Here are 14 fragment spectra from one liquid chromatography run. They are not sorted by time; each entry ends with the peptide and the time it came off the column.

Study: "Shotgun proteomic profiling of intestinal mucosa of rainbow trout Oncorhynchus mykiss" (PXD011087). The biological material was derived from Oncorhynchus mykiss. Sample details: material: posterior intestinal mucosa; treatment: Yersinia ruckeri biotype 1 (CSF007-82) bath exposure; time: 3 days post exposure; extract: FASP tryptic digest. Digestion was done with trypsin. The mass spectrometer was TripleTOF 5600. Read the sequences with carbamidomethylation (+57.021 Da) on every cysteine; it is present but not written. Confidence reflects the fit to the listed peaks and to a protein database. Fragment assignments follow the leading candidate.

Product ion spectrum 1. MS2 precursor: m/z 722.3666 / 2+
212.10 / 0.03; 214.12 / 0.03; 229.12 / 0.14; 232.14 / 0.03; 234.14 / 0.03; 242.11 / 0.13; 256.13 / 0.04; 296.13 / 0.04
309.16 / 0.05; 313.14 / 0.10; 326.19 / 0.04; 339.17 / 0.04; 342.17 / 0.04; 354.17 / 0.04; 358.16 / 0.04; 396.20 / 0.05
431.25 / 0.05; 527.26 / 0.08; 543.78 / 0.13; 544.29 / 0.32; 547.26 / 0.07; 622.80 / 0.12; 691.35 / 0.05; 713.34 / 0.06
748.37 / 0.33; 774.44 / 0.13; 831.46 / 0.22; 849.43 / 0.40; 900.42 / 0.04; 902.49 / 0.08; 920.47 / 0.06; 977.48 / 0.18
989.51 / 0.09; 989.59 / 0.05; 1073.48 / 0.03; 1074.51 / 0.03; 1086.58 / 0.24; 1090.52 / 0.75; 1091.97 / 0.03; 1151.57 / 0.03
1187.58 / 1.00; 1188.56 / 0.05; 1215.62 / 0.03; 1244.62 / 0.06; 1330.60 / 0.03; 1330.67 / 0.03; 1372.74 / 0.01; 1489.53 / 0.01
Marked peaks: {"y2": 234.14, "y7": 774.44, "y8": 831.46, "y9": 902.49, "y10": 989.51, "y11": 1086.58, "y11 2+": 543.78, "y12": 1215.62, "y13": 1330.67, "b2": 229.12, "b3": 358.16, "y4-NH3": 431.25, "int. PSA": 256.13}
Sequence: IDEPSAGPTQTLSK [near certain]
Eluted at 33.5 min

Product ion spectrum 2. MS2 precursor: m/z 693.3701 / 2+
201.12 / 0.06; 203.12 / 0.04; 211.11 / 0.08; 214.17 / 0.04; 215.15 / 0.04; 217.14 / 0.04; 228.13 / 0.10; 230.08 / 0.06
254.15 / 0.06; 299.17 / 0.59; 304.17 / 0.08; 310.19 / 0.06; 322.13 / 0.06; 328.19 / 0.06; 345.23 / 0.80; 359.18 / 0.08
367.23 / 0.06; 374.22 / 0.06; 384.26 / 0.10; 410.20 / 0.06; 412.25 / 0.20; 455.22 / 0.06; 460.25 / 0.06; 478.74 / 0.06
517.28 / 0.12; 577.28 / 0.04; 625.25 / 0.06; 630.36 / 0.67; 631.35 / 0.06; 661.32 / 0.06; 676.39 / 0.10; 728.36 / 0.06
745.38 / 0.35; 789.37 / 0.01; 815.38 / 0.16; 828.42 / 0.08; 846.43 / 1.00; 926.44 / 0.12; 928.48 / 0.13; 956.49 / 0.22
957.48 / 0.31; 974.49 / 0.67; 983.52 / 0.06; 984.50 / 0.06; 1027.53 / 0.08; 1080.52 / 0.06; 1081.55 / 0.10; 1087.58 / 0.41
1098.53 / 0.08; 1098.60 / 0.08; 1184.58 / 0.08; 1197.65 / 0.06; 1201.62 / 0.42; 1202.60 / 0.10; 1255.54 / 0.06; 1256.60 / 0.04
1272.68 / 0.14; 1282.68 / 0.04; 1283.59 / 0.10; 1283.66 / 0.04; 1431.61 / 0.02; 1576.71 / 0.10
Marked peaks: {"y3": 345.23, "y4": 460.25, "y5": 517.28, "y6": 630.36, "y7": 745.38, "y8": 846.43, "y9": 974.49, "y10": 1087.58, "y11": 1201.62, "y12": 1272.68, "b3": 299.17, "b4": 412.25, "b11": 1098.53, "y3-NH3": 328.19, "y7-NH3": 728.36, "y8-H2O": 828.42, "y9-H2O": 956.49, "y9-NH3": 957.48, "y9-H2O 2+": 478.74, "y11-NH3": 1184.58, "b11-H2O": 1080.52, "a4": 384.26, "int. NL": 228.13}
Sequence: IANLQTDLGDGLR [near certain]
Eluted at 53.9 min

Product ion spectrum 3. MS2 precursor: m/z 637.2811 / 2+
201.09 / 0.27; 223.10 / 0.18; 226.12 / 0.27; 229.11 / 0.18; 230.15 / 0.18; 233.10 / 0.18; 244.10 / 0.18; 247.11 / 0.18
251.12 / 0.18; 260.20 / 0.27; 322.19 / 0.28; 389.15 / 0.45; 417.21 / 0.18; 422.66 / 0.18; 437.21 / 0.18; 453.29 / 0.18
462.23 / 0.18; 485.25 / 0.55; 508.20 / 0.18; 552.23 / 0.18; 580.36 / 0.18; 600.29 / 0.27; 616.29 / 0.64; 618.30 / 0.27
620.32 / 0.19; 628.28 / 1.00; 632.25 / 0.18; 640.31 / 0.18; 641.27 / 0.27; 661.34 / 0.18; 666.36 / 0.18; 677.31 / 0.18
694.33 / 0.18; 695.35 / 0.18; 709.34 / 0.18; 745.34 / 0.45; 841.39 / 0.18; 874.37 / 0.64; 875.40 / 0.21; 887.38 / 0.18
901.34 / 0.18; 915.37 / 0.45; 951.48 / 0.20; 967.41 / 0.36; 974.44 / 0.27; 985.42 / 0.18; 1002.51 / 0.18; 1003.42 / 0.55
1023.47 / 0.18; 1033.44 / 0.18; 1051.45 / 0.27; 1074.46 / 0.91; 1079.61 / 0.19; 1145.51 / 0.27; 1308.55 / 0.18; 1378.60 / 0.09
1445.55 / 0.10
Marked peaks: {"y2": 322.19, "y3": 485.25, "y4": 616.29, "y5": 745.34, "y6": 874.37, "y7": 1003.42, "y8": 1074.46, "y9": 1145.51, "y7-H2O": 985.42, "precursor-H2O 2+": 628.28}
Sequence: QAAEEEMYFR [near certain]
Eluted at 45.2 min

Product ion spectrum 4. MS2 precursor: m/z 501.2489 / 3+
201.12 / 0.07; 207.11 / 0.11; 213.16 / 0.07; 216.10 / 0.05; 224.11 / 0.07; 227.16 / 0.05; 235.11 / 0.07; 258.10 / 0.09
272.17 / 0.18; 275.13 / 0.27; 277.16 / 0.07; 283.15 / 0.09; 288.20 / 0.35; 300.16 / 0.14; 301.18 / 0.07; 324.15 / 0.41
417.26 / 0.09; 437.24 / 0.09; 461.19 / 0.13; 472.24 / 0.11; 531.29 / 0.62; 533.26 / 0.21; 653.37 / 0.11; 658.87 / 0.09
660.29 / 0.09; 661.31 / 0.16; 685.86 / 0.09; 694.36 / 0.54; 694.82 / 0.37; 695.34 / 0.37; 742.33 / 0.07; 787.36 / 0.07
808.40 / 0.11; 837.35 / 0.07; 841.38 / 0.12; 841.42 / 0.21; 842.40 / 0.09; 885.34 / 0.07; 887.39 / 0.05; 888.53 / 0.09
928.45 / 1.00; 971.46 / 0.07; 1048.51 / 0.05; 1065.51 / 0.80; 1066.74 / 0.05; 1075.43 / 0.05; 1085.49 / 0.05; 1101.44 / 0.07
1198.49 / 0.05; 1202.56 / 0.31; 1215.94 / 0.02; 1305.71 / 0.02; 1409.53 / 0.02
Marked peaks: {"y2": 288.20, "y4": 531.29, "y5": 694.36, "y6": 841.42, "y7": 928.45, "y8": 1065.51, "y8 2+": 533.26, "y9": 1202.56, "y10 2+": 694.82, "b5": 661.31, "b7": 971.46, "b8": 1085.49, "a2": 272.17, "int. SF-CO": 207.11, "int. SF": 235.11, "int. WH": 324.15}
Sequence: IWHHSFYNELR [near certain]
Eluted at 44.2 min

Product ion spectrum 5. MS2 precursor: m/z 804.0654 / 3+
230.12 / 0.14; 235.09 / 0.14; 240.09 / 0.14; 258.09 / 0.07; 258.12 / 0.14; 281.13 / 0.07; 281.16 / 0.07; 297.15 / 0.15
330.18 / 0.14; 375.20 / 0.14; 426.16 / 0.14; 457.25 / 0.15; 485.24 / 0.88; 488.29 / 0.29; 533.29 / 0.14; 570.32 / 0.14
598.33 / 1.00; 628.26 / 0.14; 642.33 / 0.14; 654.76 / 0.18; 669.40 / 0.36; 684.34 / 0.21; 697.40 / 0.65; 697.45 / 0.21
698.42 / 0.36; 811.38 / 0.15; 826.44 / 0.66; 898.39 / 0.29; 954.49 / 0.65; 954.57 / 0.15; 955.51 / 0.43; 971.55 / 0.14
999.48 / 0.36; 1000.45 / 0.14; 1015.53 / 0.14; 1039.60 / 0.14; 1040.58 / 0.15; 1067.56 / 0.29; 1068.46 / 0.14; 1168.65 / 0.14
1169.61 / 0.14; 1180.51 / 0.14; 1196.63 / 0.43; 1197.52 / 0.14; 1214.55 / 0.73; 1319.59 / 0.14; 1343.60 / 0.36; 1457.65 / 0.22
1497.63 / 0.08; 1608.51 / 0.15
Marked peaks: {"y4": 533.29, "y6": 811.38, "y10": 1214.55, "y11": 1343.60, "b4": 485.24, "b5": 598.33, "b6": 697.40, "b7": 826.44, "b8": 954.49, "b10": 1196.63, "y10-NH3": 1197.52, "a4": 457.25, "a6": 669.40}
Sequence: RQAEIVEQLENTTSDYEKEK [near certain]
Eluted at 54.7 min

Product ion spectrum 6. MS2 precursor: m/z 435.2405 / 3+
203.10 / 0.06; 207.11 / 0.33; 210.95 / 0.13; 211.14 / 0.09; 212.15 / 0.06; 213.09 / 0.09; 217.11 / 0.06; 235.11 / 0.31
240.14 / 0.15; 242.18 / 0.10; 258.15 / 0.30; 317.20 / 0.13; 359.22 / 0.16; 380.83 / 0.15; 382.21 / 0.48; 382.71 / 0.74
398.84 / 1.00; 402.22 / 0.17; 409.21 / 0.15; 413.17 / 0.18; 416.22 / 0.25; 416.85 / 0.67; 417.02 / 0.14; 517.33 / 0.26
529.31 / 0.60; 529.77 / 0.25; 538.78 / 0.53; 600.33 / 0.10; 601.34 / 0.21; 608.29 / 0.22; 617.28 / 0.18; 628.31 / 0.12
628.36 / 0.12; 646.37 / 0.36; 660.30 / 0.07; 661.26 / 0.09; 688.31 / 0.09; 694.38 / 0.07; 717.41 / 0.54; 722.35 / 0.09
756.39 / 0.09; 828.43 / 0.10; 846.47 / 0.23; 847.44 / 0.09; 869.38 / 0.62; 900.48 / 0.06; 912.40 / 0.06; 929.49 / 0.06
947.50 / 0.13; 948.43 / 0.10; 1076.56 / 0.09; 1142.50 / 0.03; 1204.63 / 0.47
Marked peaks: {"y4": 517.33, "y5": 646.37, "y6": 717.41, "y6 2+": 359.22, "y7": 846.47, "y8": 947.50, "y9": 1076.56, "y9 2+": 538.78, "y10": 1204.63, "y10 3+": 402.22, "b8": 900.48, "y2-H2O": 258.15, "y5-H2O": 628.36, "y7-H2O": 828.43, "y8-H2O": 929.49, "y9-H2O 2+": 529.77, "b2-NH3": 211.14}
Sequence: VKETEAELKEK [near certain]
Eluted at 15.3 min

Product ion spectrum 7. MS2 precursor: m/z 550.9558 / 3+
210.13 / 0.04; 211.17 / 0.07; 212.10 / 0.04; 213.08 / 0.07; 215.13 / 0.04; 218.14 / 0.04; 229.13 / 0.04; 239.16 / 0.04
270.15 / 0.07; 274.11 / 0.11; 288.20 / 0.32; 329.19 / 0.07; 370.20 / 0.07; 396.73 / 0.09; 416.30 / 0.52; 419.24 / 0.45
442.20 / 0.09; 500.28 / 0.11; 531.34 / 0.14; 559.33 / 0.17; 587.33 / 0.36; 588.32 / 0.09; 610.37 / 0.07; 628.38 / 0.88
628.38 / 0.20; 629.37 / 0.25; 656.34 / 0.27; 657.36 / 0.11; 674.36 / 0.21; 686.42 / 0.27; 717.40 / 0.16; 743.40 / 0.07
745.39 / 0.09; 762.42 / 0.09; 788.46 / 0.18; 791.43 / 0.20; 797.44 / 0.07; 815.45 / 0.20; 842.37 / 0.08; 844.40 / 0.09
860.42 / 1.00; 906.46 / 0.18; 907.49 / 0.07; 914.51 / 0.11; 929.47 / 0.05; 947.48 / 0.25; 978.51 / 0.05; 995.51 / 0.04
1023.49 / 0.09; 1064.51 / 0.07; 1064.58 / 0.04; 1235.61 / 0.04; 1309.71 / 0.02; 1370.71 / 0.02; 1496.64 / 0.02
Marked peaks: {"y3": 416.30, "y5": 628.38, "y6": 791.43, "y7": 906.46, "b3": 419.24, "b3 2+": 210.13, "b5": 587.33, "b6": 674.36, "b7": 745.39, "b8": 860.42, "b9": 1023.49, "y5-H2O": 610.37, "b6-H2O": 656.34, "a5": 559.33, "a7": 717.40, "int. PD": 213.08, "int. PASAD": 442.20}
Sequence: RVYPASADYPDLRK [near certain]
Eluted at 36.1 min

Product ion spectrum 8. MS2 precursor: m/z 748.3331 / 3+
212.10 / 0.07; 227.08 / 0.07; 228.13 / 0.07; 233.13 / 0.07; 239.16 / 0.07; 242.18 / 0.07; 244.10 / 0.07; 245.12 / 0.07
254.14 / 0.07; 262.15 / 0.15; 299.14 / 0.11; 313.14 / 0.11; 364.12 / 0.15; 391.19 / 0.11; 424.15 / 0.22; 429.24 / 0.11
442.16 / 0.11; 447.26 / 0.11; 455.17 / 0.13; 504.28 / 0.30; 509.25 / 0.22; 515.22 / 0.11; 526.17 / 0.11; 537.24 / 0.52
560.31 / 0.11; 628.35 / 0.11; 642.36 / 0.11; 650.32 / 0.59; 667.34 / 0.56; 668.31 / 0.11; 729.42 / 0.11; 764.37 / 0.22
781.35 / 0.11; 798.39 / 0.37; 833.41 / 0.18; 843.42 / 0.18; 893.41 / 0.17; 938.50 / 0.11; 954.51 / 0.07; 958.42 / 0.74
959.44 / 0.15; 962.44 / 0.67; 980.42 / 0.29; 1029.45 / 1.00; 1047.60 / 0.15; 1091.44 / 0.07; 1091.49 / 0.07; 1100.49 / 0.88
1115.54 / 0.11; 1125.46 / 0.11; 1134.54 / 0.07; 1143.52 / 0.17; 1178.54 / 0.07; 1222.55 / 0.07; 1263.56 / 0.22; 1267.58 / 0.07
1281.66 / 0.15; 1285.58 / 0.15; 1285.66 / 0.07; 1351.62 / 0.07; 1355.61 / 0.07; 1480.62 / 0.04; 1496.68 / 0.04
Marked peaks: {"y2": 262.15, "y3": 391.19, "y4": 504.28, "y5": 667.34, "y6": 798.39, "y7": 958.42, "y8": 1029.45, "y8 2+": 515.22, "y9": 1100.49, "y10": 1263.56, "b5": 537.24, "b6": 650.32, "b7": 764.37, "b8": 893.41, "b10": 1143.52, "b12": 1285.58, "y2-NH3": 245.12, "y6-NH3": 781.35, "b9-H2O": 962.44, "b12-H2O": 1267.58}
Sequence: HGDNILNESYAACMYLESR [near certain]
Eluted at 65.3 min

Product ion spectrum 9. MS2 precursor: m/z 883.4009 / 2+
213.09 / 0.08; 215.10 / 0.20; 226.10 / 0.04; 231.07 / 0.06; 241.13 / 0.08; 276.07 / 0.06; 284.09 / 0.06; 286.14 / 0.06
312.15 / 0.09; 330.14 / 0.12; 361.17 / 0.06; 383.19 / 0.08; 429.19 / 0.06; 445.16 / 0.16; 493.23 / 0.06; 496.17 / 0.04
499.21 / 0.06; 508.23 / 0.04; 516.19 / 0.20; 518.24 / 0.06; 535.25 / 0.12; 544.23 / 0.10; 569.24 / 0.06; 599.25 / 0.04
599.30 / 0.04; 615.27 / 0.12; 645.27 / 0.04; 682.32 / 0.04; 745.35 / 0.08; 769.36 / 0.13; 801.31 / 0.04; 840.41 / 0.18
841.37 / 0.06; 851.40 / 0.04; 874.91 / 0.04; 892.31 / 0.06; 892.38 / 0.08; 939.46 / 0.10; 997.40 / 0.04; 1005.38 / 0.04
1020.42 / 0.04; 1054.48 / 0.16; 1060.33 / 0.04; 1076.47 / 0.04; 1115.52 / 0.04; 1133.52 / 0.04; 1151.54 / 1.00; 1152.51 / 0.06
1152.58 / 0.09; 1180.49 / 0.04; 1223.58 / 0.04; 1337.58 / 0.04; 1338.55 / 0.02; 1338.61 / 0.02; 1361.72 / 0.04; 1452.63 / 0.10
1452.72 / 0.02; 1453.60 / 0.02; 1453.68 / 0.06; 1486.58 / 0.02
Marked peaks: {"y4": 535.25, "y5": 682.32, "y6": 769.36, "y7": 840.41, "y8": 939.46, "y9": 1054.48, "y10": 1151.54, "y13": 1452.63, "b2": 215.10, "b4": 429.19, "b5": 544.23, "b6": 615.27, "y10-H2O": 1133.52, "int. CD": 276.07, "int. PDV": 312.15, "int. APDV": 383.19}
Sequence: VDVDDAPDVASFCDIK [near certain]
Eluted at 59.0 min

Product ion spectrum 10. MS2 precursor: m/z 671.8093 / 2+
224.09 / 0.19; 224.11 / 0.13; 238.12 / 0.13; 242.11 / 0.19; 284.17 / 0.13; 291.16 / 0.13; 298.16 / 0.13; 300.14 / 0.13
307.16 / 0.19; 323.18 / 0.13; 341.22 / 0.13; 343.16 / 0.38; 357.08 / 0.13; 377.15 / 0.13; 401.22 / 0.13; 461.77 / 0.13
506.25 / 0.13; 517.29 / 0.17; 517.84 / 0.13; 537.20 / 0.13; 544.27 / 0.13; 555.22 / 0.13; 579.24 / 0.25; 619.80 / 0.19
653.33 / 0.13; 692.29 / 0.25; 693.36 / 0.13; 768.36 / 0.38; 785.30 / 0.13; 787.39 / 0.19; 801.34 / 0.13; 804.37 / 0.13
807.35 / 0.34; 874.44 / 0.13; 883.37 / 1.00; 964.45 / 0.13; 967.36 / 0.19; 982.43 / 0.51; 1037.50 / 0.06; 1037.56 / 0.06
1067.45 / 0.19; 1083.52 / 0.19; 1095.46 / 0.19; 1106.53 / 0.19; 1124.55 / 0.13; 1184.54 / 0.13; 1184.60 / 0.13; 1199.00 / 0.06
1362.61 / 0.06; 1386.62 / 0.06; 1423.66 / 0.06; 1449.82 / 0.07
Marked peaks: {"y3": 291.16, "y5": 506.25, "y6": 653.33, "y7": 768.36, "y8": 883.37, "y9": 982.43, "y11": 1184.54, "y4-H2O": 401.22, "y9-H2O": 964.45, "b3-H2O": 242.11, "b4-H2O": 343.16}
Sequence: GTTTVDDFSQGSK [near certain]
Eluted at 29.7 min

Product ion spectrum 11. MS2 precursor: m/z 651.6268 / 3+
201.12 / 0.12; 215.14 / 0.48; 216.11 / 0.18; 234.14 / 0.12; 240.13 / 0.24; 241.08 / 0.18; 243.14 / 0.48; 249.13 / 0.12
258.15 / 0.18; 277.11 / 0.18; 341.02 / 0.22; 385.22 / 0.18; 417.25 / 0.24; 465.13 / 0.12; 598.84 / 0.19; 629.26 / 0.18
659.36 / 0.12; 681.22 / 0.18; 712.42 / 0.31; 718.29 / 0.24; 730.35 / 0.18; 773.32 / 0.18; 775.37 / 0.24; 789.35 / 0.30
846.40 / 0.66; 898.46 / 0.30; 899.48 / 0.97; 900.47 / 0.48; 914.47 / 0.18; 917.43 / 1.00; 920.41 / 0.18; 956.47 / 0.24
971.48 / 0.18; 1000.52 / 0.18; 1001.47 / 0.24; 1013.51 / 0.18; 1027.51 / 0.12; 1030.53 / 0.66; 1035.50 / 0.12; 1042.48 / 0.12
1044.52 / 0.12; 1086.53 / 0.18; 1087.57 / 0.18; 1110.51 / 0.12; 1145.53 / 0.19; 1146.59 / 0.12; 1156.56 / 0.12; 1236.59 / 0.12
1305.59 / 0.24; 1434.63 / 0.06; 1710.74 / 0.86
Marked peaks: {"y3": 417.25, "y6": 775.37, "y7": 846.40, "y8": 917.43, "y9": 1030.53, "y11": 1305.59, "y12": 1434.63, "y14": 1710.74, "y9-NH3": 1013.51, "y13-H2O 2+": 773.32}
Sequence: IEFEECDIAANEDNRK [near certain]
Eluted at 43.8 min

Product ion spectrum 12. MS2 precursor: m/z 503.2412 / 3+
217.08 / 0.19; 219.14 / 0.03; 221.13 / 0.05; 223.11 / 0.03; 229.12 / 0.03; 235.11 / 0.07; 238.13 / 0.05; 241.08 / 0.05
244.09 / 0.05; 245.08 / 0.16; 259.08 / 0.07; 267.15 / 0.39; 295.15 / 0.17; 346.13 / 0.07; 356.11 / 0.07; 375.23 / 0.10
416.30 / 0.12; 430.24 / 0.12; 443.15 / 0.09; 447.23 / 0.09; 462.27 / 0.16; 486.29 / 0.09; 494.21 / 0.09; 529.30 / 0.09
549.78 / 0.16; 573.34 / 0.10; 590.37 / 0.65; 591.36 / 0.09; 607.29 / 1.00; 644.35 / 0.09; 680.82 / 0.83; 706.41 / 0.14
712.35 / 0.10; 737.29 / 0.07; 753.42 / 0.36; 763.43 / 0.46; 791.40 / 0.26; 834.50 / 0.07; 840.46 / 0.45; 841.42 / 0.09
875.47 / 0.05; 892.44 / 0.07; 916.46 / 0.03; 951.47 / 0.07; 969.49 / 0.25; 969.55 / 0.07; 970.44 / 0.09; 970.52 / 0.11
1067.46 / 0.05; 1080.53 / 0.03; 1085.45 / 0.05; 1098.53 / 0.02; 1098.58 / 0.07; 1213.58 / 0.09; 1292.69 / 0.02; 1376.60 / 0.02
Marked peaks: {"y3": 416.30, "y5": 590.37, "y6": 753.42, "y7": 840.46, "y8": 969.49, "y9": 1098.53, "y9 2+": 549.78, "y10": 1213.58, "y10 2+": 607.29, "y11 2+": 680.82, "b2": 295.15, "y5-NH3": 573.34, "y8-H2O": 951.47, "y9-H2O": 1080.53, "b6-H2O": 737.29, "a2": 267.15, "int. ES": 217.08, "int. EES": 346.13}
Sequence: FFDEESYSSLRK [near certain]
Eluted at 45.6 min

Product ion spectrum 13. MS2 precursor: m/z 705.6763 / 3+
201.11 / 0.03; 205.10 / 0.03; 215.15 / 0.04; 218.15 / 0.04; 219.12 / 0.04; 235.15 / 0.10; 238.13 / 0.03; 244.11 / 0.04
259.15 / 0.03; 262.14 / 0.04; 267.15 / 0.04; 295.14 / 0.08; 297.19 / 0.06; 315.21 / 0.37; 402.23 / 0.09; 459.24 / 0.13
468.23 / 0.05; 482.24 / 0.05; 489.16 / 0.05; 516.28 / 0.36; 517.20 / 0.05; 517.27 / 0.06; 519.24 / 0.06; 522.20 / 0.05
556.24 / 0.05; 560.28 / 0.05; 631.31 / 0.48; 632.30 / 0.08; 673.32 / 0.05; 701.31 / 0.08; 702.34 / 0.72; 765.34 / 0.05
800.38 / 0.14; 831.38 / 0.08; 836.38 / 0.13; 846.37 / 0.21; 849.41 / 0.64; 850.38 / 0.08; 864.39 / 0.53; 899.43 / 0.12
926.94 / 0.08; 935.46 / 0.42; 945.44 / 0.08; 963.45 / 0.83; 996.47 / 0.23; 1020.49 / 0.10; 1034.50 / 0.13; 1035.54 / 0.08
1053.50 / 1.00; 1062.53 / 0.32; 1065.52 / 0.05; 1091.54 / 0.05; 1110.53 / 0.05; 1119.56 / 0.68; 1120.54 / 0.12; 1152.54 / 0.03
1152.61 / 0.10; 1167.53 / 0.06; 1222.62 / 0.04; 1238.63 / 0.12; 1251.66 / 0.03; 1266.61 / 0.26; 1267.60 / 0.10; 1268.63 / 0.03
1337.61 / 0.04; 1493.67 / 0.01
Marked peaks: {"y2": 218.15, "y3": 315.21, "y4": 402.23, "y6": 516.28, "y7": 631.31, "y8": 702.34, "y9": 849.41, "y10": 996.47, "y11": 1053.50, "y13": 1251.66, "y19 2+": 926.94, "b8": 864.39, "b9": 963.45, "b10": 1062.53, "b11": 1119.56, "b11 2+": 560.28, "b12": 1266.61, "b15 2+": 800.38, "b8-H2O": 846.37, "b9-H2O": 945.44, "a9": 935.46, "int. FF-CO": 267.15, "int. FF": 295.14}
Sequence: YVGDRDASVVGFFADGGSPAK [near certain]
Eluted at 60.8 min

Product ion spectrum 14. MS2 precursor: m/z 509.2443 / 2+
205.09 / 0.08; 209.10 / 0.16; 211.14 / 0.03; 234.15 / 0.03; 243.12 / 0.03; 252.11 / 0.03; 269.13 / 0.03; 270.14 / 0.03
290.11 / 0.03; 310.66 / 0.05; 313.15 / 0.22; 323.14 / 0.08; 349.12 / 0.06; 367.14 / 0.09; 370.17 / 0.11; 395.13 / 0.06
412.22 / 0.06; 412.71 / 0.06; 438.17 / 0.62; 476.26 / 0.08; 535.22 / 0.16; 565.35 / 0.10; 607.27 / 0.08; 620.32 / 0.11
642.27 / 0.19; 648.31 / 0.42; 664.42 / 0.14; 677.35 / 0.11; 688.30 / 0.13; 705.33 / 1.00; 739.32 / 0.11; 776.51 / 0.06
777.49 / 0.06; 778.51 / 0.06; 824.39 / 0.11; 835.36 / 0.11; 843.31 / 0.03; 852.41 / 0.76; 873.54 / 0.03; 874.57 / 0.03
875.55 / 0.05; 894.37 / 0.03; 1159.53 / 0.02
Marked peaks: {"y2": 313.15, "y3": 370.17, "b2": 209.10, "b3": 323.14, "b4": 438.17, "b5": 535.22, "b6": 648.31, "b7": 705.33, "b8": 852.41, "b7-NH3": 688.30, "b8-NH3": 835.36, "a8": 824.39, "int. PI": 211.14, "int. HN": 252.11}
Sequence: AHNDPIGFF [near certain]
Eluted at 63.1 min